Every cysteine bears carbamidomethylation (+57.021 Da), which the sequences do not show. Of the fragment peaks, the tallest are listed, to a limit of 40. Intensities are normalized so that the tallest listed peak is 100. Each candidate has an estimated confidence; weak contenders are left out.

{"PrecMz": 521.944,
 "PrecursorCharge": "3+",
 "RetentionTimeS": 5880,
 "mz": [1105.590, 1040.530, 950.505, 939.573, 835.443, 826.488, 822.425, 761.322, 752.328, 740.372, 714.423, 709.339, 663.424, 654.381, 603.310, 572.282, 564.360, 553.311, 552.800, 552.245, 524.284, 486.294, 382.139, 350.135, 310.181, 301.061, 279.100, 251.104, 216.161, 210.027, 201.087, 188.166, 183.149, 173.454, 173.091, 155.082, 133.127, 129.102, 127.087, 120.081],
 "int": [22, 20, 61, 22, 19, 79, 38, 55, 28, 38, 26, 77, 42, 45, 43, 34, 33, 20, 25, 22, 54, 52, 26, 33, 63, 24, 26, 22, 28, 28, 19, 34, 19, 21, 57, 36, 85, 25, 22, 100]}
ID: LK[+4.0251]DYAFIHFDER[+6.0201], probability 75% / other, probability 25%
Identified fragments:
120.081	F immonium
310.181	y2
350.135	internal DYA
572.282	y4
709.339	y5
822.425	y6
1040.530	y8

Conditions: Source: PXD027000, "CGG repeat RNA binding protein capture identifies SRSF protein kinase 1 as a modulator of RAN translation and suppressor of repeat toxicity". Organism of origin: Homo sapiens. Sample details: strain: HEK293T; material: cells; extract: FLAG pull-down of PP7-tagged RNA. The protease here was trypsin. MS/MS on Orbitrap Fusion, fragmentation by HCD.